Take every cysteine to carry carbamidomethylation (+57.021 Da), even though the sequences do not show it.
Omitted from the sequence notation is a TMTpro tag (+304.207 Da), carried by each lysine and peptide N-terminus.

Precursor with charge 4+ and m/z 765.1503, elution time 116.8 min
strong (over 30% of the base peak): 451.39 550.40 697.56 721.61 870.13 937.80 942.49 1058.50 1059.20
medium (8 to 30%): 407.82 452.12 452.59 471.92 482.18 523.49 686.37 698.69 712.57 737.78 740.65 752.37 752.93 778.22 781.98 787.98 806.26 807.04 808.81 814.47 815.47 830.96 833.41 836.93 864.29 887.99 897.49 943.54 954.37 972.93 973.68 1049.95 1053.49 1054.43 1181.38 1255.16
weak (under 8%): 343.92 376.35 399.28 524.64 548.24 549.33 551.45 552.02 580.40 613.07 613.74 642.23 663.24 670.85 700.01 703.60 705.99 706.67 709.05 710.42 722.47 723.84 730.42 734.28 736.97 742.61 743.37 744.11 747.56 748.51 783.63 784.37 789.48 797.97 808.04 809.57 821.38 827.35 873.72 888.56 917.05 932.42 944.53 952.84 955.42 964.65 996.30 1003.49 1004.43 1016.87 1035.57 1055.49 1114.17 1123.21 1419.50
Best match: AFYQQPDADTIGYVASEEAFVK
Est. probability: 0.99
Modifications: only the fixed ones | Calculated mass: 3056.5628 Da | Mass error: +3.0 ppm | Explained intensity: 53% | Cleavages seen: 15 of 21 | From protein: Clathrin light chain B (Cltb, Q6IRU5) | Position in protein: 160-181 | Protein's organism: Mus musculus | Order not shown by the fragments: P6-A8, D9-T10, G12-Y13, S16-E17, E18-A19
Ions assigned: y1 (451.39), y2 (550.40), y3 (697.56), y5 (897.49), y11++ (752.37), y12++ (808.81), y14++ (917.05), y17++ (1058.50), b1 (376.35), b2 (523.49), b3 (686.37), b4 (814.47), b4++ (407.82), b5 (942.49), b5++ (471.92), b10++ (721.61), b11++ (778.22), b13++ (887.99), b14++ (937.80), b15++ (972.93), b19++ (1181.38), b2 M+1 (524.64), y2 M+1 (551.45), y3 M+1 (698.69), b4 M+1 (815.47), b5 M+1 (943.54)

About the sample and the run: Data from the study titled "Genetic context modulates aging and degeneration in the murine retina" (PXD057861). organism=Mus musculus. Proteomics part of a multi-omics study of retinal aging across nine genetically diverse mouse strains (C57BL/6J, 129S1/SvImJ, NZO/HlLtJ, WSB/EiJ, CAST/EiJ, PWK/PhJ, NOD/ShiLtJ, A/J, BALB/cJ) at 4, 12 and 18+ months in both sexes. Retinal samples were randomized into TMTpro 16-plex multiplexes with a pooled carrier channel, so each run mixes strains and ages. The sample: material: retina; mixed conditions: nine mouse strains at 4, 12 and 18 months, both sexes, plus pooled carrier channel. The digestion used trypsin. Fragmentation was carried out by CID, with Orbitrap Eclipse as the instrument. MS2 resolution: low (0.5 m/z tolerance).